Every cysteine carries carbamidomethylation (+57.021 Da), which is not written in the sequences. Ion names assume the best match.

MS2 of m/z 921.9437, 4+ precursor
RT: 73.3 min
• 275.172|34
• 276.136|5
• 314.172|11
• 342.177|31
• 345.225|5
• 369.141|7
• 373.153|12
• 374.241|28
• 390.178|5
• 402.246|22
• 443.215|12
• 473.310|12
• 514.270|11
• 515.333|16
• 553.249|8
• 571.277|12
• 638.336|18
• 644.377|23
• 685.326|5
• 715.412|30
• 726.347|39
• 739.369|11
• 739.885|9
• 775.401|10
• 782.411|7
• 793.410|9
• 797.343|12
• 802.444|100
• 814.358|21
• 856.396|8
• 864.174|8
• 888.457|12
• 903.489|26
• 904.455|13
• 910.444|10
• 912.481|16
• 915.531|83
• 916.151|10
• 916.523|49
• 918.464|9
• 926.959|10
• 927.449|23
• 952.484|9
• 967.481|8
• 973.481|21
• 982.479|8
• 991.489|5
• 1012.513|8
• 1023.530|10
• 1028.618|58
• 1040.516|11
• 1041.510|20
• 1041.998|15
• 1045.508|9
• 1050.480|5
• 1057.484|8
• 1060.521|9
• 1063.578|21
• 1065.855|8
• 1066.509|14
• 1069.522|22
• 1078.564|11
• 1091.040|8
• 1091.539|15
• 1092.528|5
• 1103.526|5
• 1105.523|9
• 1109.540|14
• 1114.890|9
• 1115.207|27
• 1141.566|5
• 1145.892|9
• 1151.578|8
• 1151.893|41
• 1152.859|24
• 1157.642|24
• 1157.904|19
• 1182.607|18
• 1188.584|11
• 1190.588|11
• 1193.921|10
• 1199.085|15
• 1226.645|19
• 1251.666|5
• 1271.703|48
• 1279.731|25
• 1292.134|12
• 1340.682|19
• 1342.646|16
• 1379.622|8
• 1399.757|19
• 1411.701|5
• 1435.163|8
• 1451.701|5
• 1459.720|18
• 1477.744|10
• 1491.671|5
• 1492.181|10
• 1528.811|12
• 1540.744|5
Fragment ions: 275.17 (y3) | 342.18 (b3) | 374.24 (y4) | 390.18 (QFN internal) | 473.31 (y5) | 739.37 (y14 2+) | 916.52 (y10) | 926.96 (y17 2+) | 973.48 (y27 3+) | 982.48 (y18-NH3 2+) | 1041.51 (y19 2+) | 1063.58 (y11) | 1065.86 (y29 3+) | 1091.04 (y20 2+) | 1091.54 (y20 2+ iso1) | 1190.59 (y32 3+) | 1199.09 (y22 2+) | 1226.65 (y12) | 1292.13 (y24 2+) | 1340.68 (y13) | 1342.65 (y25 2+) | 1459.72 (y27 2+) | 1477.74 (y14)
Proposed peptide: NVQFNYPHTSVTDVTQNNFHNYFGGSEIVVAGK isolated at M+1 (fairly confident, 90%)
Mods: none
Intensity explained: 25%
Bond coverage: 18 of 32
Precursor neutral mass: 3683.746 Da (M+1 peak)
Stretches of unproven order: V2-Q3, N5-Y6, P7-H8, S10-V11, T12-D13, T15-Q16, N17-F19, G24-I28, A31-K33

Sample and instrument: Material from Homo sapiens was analysed. The proteins had been digested by trypsin. Dissociation method: HCD.